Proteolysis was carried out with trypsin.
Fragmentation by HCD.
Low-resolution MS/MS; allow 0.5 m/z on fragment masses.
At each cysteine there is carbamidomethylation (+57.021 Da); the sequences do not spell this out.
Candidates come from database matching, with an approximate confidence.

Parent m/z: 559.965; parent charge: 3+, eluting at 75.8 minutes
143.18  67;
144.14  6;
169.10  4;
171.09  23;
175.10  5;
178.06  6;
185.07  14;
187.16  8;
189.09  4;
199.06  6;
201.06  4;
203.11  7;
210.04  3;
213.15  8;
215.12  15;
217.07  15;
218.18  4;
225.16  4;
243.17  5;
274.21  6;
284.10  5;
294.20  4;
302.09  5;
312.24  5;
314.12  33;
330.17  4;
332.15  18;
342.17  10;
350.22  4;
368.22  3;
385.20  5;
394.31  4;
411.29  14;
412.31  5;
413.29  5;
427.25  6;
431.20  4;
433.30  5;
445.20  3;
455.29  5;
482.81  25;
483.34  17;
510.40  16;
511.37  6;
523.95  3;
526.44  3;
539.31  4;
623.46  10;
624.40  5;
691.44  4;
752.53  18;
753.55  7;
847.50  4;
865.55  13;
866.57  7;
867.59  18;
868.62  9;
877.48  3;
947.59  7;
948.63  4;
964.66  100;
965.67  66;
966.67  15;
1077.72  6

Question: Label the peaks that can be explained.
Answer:
143.18,a2
171.09,b2
274.21,y2
312.24,y5^2
385.20,b4
394.31,y3-NH3
411.29,y3
412.31,y3 13C
482.81,y8^2
510.40,y4
511.37,y4 13C
539.31,y9^2
623.46,y5
624.40,y5 13C
752.53,y6
753.55,y6 13C
867.59,y7
868.62,y7 13C
947.59,y8-NH3
948.63,y8-NH3 13C
964.66,y8
965.67,y8 13C
1077.72,y9

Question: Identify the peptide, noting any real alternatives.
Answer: GLVDSELPDELVHRV - 0.99